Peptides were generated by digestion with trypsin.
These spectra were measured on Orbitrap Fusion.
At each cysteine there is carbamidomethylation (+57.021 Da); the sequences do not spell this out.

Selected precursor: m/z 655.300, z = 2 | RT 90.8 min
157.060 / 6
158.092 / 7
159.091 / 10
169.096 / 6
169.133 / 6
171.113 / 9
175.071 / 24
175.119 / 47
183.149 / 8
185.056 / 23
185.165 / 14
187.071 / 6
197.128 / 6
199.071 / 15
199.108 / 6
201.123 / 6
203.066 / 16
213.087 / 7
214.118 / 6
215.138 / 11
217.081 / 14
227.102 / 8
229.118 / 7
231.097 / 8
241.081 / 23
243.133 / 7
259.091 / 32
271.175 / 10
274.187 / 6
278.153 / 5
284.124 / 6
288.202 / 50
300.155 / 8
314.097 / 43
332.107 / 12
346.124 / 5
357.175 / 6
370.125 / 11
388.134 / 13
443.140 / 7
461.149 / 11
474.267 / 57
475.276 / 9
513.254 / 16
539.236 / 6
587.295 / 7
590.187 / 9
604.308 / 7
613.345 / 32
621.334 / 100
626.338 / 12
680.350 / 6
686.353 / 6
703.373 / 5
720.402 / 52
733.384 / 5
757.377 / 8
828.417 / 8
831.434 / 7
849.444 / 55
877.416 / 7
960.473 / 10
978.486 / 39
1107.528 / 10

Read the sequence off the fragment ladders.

Given a precursor m/z of 655.300 and a charge of 2+, the neutral mass equals 1308.585 Da.

The y-ion series, read from the C-terminus, with a start of 19.018 (water plus a proton):
y1 175.119: +156.101 = R
y2 288.202: +113.083 = L/I
y(n) 474.267: +186.065 = possibly W, or A + D, or E + G (order not shown)
y(n) 621.334: +147.067 = F
y(n) 720.402: +99.068 = V
y(n) 849.444: +129.042 = E
y(n) 978.486: +129.042 = E
y(n) 1107.528: +129.042 = E
Subtracting the last y ion from MH+: 202.06 = possibly A + M, or D + S (order not shown)

b ladder from the N-terminus, baseline proton = 1.007:
b2 203.066: +202.059 = possibly A + M, or D + S (order not shown)
b3 332.107: +129.041 = E
b4 461.149: +129.042 = E
b5 590.187: +129.038 = E

Putting the steps together: [gap 202.059]EEEVF[gap 186.065]LR. This is not a full sequence. Leu and Ile weigh the same, so both are written L.

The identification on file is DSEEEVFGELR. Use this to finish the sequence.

- DS: calculated 202.059, observed 202.059
- GE: calculated 186.064, observed 186.065
Peptide mass: 1308.583 Da (calculated).

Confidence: near certain, 99%
Fragment annotation: 175.119 = y1, 288.202 = y2, 474.267 = y4, 621.334 = y5, 720.402 = y6, 849.444 = y7, 978.486 = y8, 1107.528 = y9, 203.066 = b2, 332.107 = b3, 461.149 = b4, 590.187 = b5, 158.092 = y1-NH3, 271.175 = y2-NH3, 604.308 = y5-NH3, 703.373 = y6-NH3, 831.434 = y7-H2O, 960.473 = y8-H2O, 185.056 = b2-H2O, 314.097 = b3-H2O, 443.140 = b4-H2O, 175.071 = a2, 187.071 = internal-GE, 199.071 = internal-SE-H2O, 201.123 = internal-EV-CO, 215.138 = internal-EL-CO, 217.081 = internal-SE, 229.118 = internal-EV, 231.097 = internal-EE-CO, 241.081 = internal-EE-H2O, 243.133 = internal-EL, 259.091 = internal-EE, 300.155 = internal-GEL, 346.124 = internal-SEE, 370.125 = internal-EEE-H2O, 388.134 = internal-EEE
Probably mixed in: TGWHGIVTGPEAMLSNHR, charge 3, m/z 654.99; its peaks: 513.254 = y4, 539.236 = b5, 626.338 = y5, 757.377 = y6, 828.417 = y7